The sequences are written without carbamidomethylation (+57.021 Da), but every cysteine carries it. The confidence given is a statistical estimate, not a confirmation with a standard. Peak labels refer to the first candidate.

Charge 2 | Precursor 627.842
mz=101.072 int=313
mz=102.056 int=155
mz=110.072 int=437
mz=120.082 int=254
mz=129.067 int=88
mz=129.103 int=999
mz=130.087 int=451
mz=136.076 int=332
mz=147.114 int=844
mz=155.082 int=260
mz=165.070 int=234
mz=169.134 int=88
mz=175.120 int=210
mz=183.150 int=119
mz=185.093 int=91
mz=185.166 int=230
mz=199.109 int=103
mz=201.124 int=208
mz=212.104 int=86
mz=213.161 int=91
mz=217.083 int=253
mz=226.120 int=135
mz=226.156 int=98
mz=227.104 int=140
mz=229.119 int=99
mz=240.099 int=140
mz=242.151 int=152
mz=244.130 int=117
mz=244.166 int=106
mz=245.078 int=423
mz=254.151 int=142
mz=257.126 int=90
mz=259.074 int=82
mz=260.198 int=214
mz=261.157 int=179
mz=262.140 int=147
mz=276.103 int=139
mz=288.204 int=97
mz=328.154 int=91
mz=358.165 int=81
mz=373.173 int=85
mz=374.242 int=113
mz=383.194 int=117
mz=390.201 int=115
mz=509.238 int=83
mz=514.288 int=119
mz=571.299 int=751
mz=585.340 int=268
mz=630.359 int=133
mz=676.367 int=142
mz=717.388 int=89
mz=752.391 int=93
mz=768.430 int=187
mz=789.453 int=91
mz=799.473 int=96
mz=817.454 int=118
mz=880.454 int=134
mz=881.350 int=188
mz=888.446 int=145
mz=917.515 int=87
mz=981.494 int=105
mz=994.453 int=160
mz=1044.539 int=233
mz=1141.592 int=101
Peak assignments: 101.072 [Imm-Q], 102.056 [Imm-E], 129.103 [y1-H2O], 130.087 [y1-NH3], 147.114 [y1], 183.150 [a2], 244.130 [y2-H2O], 254.151 [int PGV], 262.140 [y2], 373.173 [y3-NH3], 383.194 [int PGVE], 390.201 [y3], 571.299 [y10 2+], 752.391 [b7], 888.446 [y7], 1044.539 [y9], 1141.592 [y10]
Suggested sequence: IPGVEQQIQDK
Posterior probability: 99%
Mods: none; Monoisotopic mass: 1253.6616 Da; Bonds covered: 7 of 10; Protein match: NADH-ubiquinone oxidoreductase (CAALFM_CR02620CA, Q5A222); Protein positions: 135-145; Order taken from the database: G3-V4, E5-Q7

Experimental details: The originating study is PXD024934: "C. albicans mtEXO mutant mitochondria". Derived from Candida albicans. Proteins were proteolysed with trypsin. Peptides were fragmented with HCD and the spectra were recorded on LTQ Orbitrap Elite.